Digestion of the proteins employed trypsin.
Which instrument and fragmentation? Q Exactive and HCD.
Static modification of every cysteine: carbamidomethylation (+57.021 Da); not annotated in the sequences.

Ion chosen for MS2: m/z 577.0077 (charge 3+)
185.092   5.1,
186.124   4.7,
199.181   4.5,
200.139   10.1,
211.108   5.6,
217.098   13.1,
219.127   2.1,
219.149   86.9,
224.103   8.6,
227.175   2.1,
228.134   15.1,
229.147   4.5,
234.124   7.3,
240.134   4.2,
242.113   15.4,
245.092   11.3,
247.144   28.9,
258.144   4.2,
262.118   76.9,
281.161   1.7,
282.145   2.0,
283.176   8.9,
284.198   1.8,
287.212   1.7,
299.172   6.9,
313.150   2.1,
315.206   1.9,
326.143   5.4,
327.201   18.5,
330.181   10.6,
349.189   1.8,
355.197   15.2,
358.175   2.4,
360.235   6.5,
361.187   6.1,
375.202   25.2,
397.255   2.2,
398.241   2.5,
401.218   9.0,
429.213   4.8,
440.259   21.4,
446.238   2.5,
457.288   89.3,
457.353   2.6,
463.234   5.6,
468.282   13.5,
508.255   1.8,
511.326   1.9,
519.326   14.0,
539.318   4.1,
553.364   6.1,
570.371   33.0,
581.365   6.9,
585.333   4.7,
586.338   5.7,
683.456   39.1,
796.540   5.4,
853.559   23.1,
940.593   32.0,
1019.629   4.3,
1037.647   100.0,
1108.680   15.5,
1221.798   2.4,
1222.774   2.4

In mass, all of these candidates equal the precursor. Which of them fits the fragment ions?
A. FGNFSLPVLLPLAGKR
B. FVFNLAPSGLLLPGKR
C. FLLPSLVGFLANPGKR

(B)
How many b and y ions does each candidate match? 1 for A, 13 for B and 3 for C.

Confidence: good, 90%
Peak annotations: [(185.09, "int. PS"), (186.12, "int. GK"), (199.18, "int. LL-CO"), (200.14, "int. NL-CO"), (219.15, "a2"), (224.10, "int. PSG-H2O"), (227.18, "int. LL"), (228.13, "int. NL"), (229.15, "y4 2+"), (234.12, "int. FN-CO"), (240.13, "int. SGL-H2O"), (242.11, "int. PSG"), (247.14, "b2"), (258.14, "int. SGL"), (262.12, "int. FN"), (283.18, "int. PGK"), (284.20, "int. GLL"), (299.17, "int. NLA"), (313.15, "int. APSG"), (355.20, "int. PSGL"), (360.24, "y3"), (361.19, "int. VFN"), (375.20, "int. FNL"), (440.26, "y4-NH3"), (446.24, "int. FNLA"), (457.29, "y4"), (468.28, "int. PSGLL"), (508.26, "b4"), (519.33, "y10 2+"), (570.37, "y5"), (581.37, "int. PSGLLL"), (683.46, "y6"), (796.54, "y7"), (853.56, "y8"), (940.59, "y9"), (1019.63, "y10-H2O"), (1037.65, "y10"), (1108.68, "y11")]